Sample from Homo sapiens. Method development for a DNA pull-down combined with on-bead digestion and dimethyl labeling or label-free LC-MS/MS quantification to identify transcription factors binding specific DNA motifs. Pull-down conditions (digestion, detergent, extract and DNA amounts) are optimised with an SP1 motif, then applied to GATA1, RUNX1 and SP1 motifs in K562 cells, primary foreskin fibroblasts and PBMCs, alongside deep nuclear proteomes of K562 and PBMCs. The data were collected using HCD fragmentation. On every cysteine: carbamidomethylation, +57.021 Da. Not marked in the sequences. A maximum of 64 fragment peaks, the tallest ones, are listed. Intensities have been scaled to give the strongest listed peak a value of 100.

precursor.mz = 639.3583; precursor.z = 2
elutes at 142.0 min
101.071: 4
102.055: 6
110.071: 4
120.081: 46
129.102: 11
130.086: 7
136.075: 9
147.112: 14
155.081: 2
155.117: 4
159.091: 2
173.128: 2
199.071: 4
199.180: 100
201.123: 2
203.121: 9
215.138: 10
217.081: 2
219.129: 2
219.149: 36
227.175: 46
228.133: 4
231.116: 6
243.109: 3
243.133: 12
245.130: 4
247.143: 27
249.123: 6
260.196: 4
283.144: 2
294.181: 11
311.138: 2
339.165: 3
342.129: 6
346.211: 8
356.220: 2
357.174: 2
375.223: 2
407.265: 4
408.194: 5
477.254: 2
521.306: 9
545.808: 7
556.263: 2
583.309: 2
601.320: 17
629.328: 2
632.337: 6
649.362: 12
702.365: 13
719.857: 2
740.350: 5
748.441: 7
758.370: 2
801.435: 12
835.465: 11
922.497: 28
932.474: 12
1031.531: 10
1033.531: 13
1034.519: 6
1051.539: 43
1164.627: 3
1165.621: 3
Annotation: 101.071 imm. Q; 102.055 imm. E; 120.081 imm. F; 129.102 y1-18; 130.086 y1-17; 147.112 y1; 199.071 int ES-18; 199.180 a2; 215.138 int LE-28; 217.081 int ES; 227.175 b2; 228.133 int VQ; 243.109 int QN; 243.133 int LE; 294.181 y2; 356.220 b3; 407.265 y3; 521.306 y4; 632.337 y5-17; 649.362 y5; 835.465 y7; 922.497 y8; 1033.531 y9-18; 1034.519 y9-17; 1051.539 y9; 1164.627 y10; 1165.621 y10+i
What it could be:
1. LLESSVQNLFK [firm, 99%]
Modified residues: none | Calculated monoisotopic mass: 1276.7027 Da | Precursor error: -0.5 ppm | Explained intensity: 63% | Bond coverage: 9 of 10 | Observed mass: 1276.702 Da